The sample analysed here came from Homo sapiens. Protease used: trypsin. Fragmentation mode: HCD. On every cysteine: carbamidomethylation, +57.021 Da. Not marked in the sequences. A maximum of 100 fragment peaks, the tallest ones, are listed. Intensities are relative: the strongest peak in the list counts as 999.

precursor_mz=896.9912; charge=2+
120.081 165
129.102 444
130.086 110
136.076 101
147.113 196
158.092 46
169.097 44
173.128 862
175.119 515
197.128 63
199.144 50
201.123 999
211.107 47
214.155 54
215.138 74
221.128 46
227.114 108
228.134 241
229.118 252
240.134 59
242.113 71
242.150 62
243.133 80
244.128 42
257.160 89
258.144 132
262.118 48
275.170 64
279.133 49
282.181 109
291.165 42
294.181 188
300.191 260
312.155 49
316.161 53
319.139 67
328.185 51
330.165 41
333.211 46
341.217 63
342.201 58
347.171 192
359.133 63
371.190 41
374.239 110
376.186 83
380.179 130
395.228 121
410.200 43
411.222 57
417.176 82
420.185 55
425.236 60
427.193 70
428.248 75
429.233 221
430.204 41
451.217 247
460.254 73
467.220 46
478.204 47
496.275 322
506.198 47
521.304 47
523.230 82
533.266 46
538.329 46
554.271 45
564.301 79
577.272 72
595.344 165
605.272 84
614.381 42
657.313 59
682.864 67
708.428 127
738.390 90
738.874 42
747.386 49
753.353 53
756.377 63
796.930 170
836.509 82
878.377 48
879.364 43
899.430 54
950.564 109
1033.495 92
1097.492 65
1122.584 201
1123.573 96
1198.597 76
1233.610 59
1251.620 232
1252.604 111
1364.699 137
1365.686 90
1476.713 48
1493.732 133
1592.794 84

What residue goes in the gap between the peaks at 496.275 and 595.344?
A difference of 99.069 is observed; it matches valine (V), residue mass 99.068.

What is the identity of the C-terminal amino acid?
Lysine, i.e. K.

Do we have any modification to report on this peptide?
Yes, this peptide has deamidation on Q4.

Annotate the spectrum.
y1 = 147.113; y2 = 294.181; y3 = 395.228; y4 = 496.275; y5 = 595.344; y6 = 708.428; y8 = 950.564; y14++ = 796.930; b2 = 201.123; b3 = 300.191; b4 = 429.233; y1-H2O = 129.102; y1-NH3 = 130.086; y13-H2O++ = 738.390; y13-NH3++ = 738.874; b3-H2O = 282.181; b4-H2O = 411.222; a2 = 173.128; internal VVQ(deam) = 328.185; internal VQ(deam)L = 342.201; imm F = 120.081

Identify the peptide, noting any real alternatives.
TVVQ(deam)LEGDNKLVTTFK
Probability: 0.98

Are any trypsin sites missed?
Missed sites: 1, after K10.